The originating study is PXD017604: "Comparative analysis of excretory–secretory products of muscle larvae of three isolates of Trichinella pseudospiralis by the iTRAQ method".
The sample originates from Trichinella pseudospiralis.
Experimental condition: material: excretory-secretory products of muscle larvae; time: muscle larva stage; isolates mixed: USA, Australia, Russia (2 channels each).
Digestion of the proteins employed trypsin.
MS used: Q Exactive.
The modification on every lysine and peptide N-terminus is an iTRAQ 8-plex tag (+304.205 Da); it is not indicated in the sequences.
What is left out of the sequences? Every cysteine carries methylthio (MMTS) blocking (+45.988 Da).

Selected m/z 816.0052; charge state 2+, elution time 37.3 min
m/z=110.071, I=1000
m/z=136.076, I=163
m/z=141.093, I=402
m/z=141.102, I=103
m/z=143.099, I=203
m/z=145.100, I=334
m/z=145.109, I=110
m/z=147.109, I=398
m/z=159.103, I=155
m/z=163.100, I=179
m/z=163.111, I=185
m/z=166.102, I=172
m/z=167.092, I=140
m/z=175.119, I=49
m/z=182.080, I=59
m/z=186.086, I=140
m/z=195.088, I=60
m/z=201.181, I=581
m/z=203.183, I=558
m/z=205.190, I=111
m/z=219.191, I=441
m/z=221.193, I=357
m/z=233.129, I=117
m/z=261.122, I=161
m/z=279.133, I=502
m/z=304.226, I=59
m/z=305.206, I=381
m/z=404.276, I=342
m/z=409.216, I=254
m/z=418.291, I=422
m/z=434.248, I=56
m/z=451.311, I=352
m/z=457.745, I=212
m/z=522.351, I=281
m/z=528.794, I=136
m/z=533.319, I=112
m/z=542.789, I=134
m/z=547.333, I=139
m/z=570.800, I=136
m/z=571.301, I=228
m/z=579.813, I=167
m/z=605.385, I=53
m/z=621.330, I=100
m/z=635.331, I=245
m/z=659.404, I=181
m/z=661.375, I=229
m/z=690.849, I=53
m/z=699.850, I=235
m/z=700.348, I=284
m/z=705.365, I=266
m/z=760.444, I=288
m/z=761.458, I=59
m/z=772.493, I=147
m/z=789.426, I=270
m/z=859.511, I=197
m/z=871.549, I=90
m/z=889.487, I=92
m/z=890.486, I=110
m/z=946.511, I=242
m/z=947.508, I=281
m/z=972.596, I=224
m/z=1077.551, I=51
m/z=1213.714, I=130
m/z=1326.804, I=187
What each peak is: imm. H 110.071; b1 418.291; y1 451.311; y2 522.351; b2 547.333; y3 659.404; b3 661.375; b4 760.444; y4 772.493; b5 859.511; y5 871.549; b6 972.596; y8 1213.714
Best hit: IENVVLHAK
Probability: 0.99
Mods: only the fixed ones
Molecular formula: C60[13C]14H127N19[15N]2O19
Mass error: -4.2 ppm
Intensity explained: 26%
Neutral mass: 1629.996 Da
Residues the ladder does not order: none